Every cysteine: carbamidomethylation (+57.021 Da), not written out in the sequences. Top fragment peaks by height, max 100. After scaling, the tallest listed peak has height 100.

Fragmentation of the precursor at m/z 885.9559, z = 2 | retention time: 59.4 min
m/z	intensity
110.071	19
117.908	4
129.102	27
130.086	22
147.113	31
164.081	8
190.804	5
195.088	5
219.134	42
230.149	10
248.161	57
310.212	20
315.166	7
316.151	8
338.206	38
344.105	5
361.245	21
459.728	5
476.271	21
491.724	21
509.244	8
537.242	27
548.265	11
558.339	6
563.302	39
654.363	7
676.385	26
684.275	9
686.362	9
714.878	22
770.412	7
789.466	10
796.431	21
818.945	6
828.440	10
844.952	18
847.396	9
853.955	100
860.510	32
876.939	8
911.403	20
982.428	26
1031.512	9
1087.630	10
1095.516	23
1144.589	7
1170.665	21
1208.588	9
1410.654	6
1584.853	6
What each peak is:
- y1 +K, 147.113
- y2 +T, 248.161
- y3 +L, 361.245
- y4 +D, 476.271
- y5 +S, 563.302
- y6 +L, 676.385
- y7 +L, 789.466
- y8 +A, 860.510
- y10 +NI, 1087.630
- y12(2+) +HM[+15.9949], 686.362
- y13(2+) +G, 714.878
- y16(2+) +GGL, 828.440
- b6, 537.242
- b7 +M[+15.9949], 684.275
- b9 +NI, 911.403
- b10 +A, 982.428
- b10(2+), 491.724
- b11 +L, 1095.516
- b11(2+), 548.265
- b12 +L, 1208.588
- b14 +SD, 1410.654
- y1-18, 129.102
- y1-17, 130.086
- y2-18, 230.149
- y11-64, 1170.665
- y12-64(2+), 654.363
- a6, 509.244
- precursor-64(2+), 853.955
- precursor-18(2+), 876.939
- int. GH, 195.088
- int. LSD, 316.151
- imm. H, 110.071
Peptide candidates:
1. N[+0.9840]GGLGHM[+15.9949]NIALLSDLTK, 99%
Molecular formula: C75H127N21O26S
Theoretical neutral mass: 1769.8982 Da
Error: -0.5 ppm
Precursor neutral mass: 1769.897 Da

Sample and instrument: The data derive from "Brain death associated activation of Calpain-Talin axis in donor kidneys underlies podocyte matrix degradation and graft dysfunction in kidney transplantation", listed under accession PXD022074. The sample was sourced from Homo sapiens. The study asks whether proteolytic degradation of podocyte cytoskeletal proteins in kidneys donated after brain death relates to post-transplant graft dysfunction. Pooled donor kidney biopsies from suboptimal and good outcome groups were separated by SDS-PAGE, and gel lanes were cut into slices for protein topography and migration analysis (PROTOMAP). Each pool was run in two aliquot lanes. Experimental condition: run type: fraction series; material: kidney cortex biopsy, pooled; fraction: gel slice 20. Proteolysis: trypsin. The measurements were made on Q Exactive HF.